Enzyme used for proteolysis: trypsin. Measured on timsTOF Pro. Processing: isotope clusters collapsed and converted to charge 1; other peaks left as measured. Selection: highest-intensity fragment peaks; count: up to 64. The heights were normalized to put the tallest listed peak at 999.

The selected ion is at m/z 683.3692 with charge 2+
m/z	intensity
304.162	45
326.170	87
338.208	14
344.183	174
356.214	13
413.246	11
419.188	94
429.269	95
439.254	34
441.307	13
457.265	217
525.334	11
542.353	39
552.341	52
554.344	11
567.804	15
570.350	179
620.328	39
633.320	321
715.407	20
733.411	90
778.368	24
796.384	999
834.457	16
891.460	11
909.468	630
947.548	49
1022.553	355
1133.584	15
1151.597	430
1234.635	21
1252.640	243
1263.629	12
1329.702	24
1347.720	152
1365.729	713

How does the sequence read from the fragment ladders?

The precursor ion at m/z 683.3692 carries charge 2+, so its neutral mass is 1364.724 Da.

Stepping through the y ions from the C-terminus, beginning from water plus a proton (19.018):
y2 304.162: +285.144 = a gap that could be E + R, or V + W
y3 419.188: +115.026 = D
y 633.320: +214.132 = a gap that could be L/I + T
y 796.384: +163.064 = Y
y 909.468: +113.084 = L/I
y 1022.553: +113.085 = L/I
y 1151.597: +129.044 = E
y 1252.640: +101.043 = T
Taking the last y ion from MH+ leaves 113.09 = L/I

Start at 1.007 (a proton) and follow the b series from the N-terminus:
b 344.183: +343.176 = unidentified residues
b 457.265: +113.082 = L/I
b 570.350: +113.085 = L/I
b 733.411: +163.061 = Y
b 947.548: +214.137 = a gap that could be L/I + T
From the end of the b ladder to the whole peptide (MH+, less water): 400.17 = unidentified residues

That gives LTELLY{214.137}D{285.144}; these steps do not settle the rest. Mass does not tell L from I, so L stands for either.

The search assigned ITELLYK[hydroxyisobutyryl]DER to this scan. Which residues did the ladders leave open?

214.137 = K[hydroxyisobutyryl] (calculated 214.132)
285.144 = ER (calculated 285.144)
The peptide's calculated mass is 1364.719 Da.

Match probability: 90%
Annotated peaks: y2 at 304.16, b3-H2O at 326.17, b3 at 344.18, y3 at 419.19, a4 at 429.27, b4-H2O at 439.25, b4 at 457.27, a5 at 542.35, b5-H2O at 552.34, b5 at 570.35, y4 at 633.32, b6-H2O at 715.41, b6 at 733.41, y5-H2O at 778.37, y5 at 796.38, y6-H2O at 891.46, y6 at 909.47, b7 at 947.55, y7 at 1022.55, y8-H2O at 1133.58, y8 at 1151.60, y9-H2O at 1234.64, y9 at 1252.64, parent at 1365.73